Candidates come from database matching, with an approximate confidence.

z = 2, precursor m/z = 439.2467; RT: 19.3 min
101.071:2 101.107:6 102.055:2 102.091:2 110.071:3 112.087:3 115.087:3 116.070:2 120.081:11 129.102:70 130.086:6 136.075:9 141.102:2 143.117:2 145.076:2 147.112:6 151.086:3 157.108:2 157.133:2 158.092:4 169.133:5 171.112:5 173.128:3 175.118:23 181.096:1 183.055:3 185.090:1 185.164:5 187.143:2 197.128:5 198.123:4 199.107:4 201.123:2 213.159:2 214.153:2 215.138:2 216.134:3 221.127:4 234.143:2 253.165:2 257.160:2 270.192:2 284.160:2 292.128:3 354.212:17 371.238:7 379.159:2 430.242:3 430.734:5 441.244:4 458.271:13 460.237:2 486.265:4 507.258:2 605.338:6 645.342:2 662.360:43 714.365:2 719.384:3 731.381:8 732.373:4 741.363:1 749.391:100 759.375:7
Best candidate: KSGFSPVR, almost certain
Chemical formula: C39H64N12O11; Precursor mass error: -3.3 ppm; Backbone bonds with an ion: 6 of 7; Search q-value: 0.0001; From protein: Protein-glutamine gamma-glutamyltransferase E (TGM3, Q08188); Protein's organism: Homo sapiens
Fragment annotation: [(749.391, "y7"), (662.360, "y6"), (175.118, "y1"), (354.212, "y3-NH3"), (458.271, "y4"), (120.081, "immonium F"), (731.381, "y7-H2O"), (371.238, "y3"), (605.338, "y5"), (101.107, "a1"), (197.128, "int(PV)"), (430.734, "parent-NH3 2+"), (169.133, "int(PV-CO)"), (441.244, "y4-NH3"), (158.092, "y1-NH3"), (198.123, "b2-H2O"), (199.107, "b2-NH3"), (221.127, "y4-NH3 2+"), (216.134, "b2"), (430.242, "parent-H2O 2+"), (112.087, "immonium R-NH3"), (292.128, "int(SGF)"), (257.160, "y2-NH3"), (284.160, "int(SPV)"), (379.159, "int(SGFS)"), (507.258, "b5"), (157.108, "y1-H2O"), (185.090, "int(SP)")]

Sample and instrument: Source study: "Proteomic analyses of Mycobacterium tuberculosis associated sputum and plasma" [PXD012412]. Species listed for the study: Mycobacterium tuberculosis and Homo sapiens. The sample: extract: FASP tryptic digest. The digesting enzyme was trypsin. The peptide ions were fragmented by HCD; the mass spectrometer was Q Exactive.